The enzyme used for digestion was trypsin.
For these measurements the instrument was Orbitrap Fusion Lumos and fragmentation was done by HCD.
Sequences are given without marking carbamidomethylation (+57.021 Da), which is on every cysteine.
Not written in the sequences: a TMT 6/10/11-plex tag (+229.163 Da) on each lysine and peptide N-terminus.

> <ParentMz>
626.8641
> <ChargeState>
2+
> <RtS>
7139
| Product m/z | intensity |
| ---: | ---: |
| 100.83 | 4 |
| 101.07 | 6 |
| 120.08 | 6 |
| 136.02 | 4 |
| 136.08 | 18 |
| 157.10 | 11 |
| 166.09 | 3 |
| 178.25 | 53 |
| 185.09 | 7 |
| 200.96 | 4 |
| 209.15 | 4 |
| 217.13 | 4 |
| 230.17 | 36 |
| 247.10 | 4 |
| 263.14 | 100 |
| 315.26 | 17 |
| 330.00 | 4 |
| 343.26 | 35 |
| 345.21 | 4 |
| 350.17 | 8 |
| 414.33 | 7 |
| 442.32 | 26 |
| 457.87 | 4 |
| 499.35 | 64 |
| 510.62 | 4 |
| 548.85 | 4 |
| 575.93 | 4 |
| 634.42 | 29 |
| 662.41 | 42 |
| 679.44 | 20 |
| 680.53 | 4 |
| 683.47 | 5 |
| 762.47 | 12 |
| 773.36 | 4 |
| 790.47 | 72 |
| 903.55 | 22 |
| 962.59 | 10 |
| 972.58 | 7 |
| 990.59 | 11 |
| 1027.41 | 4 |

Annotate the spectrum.
imm Q = 101.07; imm F = 120.08; imm Y = 136.08; VG internal = 157.10; y1 = 166.09; SP internal = 185.09; cleaved tag = 230.17; y2 = 263.14; a1 = 315.26; b1 = 343.26; y3 = 350.17; a2 = 414.33; b2 = 442.32; b3 = 499.35; a4 = 634.42; b4 = 662.41; a5 = 762.47; b5 = 790.47; b6 = 903.55; a7 = 962.59; b7-H2O = 972.58; b7 = 990.59

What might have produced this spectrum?
LVGYQLSPF (secure, 99%)

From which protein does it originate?
DNA topoisomerase 1 (topA, B8FRH3), residues 145 to 153.

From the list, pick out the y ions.
y1, y2 and y3.

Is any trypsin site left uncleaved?
The peptide contains none.